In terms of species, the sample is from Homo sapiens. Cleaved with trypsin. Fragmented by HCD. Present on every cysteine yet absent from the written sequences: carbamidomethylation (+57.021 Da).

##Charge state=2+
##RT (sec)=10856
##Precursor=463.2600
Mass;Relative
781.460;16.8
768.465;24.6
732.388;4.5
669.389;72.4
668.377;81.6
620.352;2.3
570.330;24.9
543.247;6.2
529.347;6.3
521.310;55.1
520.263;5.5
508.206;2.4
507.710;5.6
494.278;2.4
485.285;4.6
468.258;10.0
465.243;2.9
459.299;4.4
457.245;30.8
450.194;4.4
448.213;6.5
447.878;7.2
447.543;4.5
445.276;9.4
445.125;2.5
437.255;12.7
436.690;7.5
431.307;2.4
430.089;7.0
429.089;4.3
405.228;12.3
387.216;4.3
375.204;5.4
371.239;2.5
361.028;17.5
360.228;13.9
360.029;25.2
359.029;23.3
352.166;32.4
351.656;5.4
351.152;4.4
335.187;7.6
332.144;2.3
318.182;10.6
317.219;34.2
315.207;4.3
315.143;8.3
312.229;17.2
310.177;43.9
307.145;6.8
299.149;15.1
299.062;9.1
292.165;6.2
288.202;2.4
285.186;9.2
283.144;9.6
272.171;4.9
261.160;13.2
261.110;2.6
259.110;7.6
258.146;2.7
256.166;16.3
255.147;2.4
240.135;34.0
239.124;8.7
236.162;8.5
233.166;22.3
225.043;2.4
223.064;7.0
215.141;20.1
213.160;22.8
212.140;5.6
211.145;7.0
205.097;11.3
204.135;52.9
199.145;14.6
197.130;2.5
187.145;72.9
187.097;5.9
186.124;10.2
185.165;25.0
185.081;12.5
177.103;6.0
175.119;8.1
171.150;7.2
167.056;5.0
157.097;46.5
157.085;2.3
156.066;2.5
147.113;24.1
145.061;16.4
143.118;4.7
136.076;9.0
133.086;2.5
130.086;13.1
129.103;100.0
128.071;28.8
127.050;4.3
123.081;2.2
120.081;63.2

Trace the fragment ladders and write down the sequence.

With a charge of 2+, the precursor at m/z 463.2600 amounts to 924.505 Da as a neutral molecule.

y series from the C-terminal end, starting value H2O + H+ (19.018):
y1 147.113: +128.095 = K
y2 204.135: +57.022 = G
y3 317.219: +113.084 = L/I
y5 521.310: +204.091 = possibly F + G
y6 668.377: +147.067 = F
y7 781.460: +113.083 = L/I
From the last y ion to the intact peptide (MH+): 144.05 = possibly G + S

b series | from N-terminus | start H+ (1.007):
b ion 145.061: +144.054 = possibly G + S
b ion 258.146: +113.085 = L/I

What the steps support is [144.054 Da]LF[204.091 Da]LGK; they leave the rest open. Read L as L or I.

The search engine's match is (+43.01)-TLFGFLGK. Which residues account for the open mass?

The gap of 144.054 is (+43.01)-T, calculated 144.053.
The gap of 204.091 is GF, calculated 204.090.
Peptide mass: 924.507 Da (calculated).

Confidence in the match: 0.99
Labelled peaks: 147.11 y1 | 204.14 y2 | 317.22 y3 | 521.31 y5 | 261.16 y5^2+ | 668.38 y6 | 781.46 y7 | 145.06 b1 | 258.15 b2 | 129.10 y1-18 | 130.09 y1-17 | 186.12 y2-18 | 240.14 b2-18 | 318.18 int LFG | 352.17 int FGF | 375.20 int GFLG | 120.08 imm(F)